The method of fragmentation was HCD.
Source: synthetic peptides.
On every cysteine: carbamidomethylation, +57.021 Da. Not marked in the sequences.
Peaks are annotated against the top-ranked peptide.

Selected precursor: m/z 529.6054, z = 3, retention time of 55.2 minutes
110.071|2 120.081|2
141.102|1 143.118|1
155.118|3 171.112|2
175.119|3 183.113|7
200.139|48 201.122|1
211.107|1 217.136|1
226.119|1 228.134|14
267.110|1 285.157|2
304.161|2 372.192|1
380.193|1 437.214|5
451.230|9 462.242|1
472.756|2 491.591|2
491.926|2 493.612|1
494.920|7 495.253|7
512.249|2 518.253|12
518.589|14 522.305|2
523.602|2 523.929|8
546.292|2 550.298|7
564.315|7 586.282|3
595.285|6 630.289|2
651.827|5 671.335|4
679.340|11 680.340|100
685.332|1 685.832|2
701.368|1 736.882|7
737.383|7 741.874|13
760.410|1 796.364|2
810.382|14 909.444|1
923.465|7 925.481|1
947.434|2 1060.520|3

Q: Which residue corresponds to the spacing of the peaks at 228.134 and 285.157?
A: The peaks are 57.023 apart, matching glycine (G) with residue mass 57.021.

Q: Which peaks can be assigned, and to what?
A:
175.119	y1 +R
304.161	y2 +E
451.230	y3 +F
226.119	y3(2+)
564.315	y4 +I
679.340	y5 +D
810.382	y6 +M
923.465	y7 +L
462.242	y7(2+)
1060.520	y8 +H
595.285	y9(2+) +E
651.827	y10(2+) +L
680.340	y11(2+) +G
736.882	y12(2+) +L
491.591	y12(3+)
228.134	b2 +NL
285.157	b3 +G
512.249	b9(2+)
586.282	y9-18(2+)
671.335	y11-18(2+)
211.107	b2-17
200.139	a2
523.602	precursor-18(3+)
523.929	precursor-17(3+)
143.118	internal LG-28
171.112	internal LG
267.110	internal EH
380.193	internal LEH
437.214	internal GLEH
110.071	imm H
120.081	imm F
491.926	y12(3+) iso1
737.383	y12(2+) iso1

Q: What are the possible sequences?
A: NLGLEHLMDIFER
ID confidence: 0.99